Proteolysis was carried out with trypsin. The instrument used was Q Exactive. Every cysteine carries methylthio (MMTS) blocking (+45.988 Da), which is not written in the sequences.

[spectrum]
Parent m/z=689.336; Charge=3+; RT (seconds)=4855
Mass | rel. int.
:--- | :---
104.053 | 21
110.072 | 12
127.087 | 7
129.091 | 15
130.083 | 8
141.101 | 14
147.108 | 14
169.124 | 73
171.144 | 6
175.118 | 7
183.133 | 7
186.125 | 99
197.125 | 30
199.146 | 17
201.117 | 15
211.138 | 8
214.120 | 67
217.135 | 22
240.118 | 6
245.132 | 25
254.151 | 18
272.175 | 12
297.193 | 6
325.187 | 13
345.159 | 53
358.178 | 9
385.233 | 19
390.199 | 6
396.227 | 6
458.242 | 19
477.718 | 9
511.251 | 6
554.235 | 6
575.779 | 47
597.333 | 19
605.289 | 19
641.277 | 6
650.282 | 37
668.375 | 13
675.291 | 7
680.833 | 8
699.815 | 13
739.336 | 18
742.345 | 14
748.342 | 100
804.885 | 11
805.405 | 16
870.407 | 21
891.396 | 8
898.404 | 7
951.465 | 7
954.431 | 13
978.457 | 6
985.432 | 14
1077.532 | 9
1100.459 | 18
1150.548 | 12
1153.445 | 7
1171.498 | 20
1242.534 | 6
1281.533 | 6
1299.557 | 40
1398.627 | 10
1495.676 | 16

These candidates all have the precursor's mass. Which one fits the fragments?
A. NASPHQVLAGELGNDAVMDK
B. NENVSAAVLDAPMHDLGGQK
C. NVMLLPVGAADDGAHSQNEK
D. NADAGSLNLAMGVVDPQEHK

Answer C: NVMLLPVGAADDGAHSQNEK.

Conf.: almost certain, 99%
Peak assignments:
| m/z | ion |
|---|---|
| 390.199 | y3 |
| 605.289 | y5 |
| 742.345 | y6 |
| 870.407 | y8 |
| 985.432 | y9 |
| 1100.459 | y10 |
| 1171.498 | y11 |
| 1242.534 | y12 |
| 1299.557 | y13 |
| 650.282 | y13^2 |
| 1398.627 | y14 |
| 699.815 | y14^2 |
| 1495.676 | y15 |
| 748.342 | y15^2 |
| 804.885 | y16^2 |
| 214.120 | b2 |
| 345.159 | b3 |
| 458.242 | b4 |
| 668.375 | b6 |
| 641.277 | y13-H2O^2 |
| 739.336 | y15-H2O^2 |
| 186.125 | a2 |
| 217.135 | ML-CO internal |
| 245.132 | ML internal |
| 254.151 | PVG internal |
| 325.187 | PVGA internal |
| 396.227 | PVGAA internal |
| 511.251 | PVGAAD internal |
| 104.053 | imm. M |
| 110.072 | imm. H |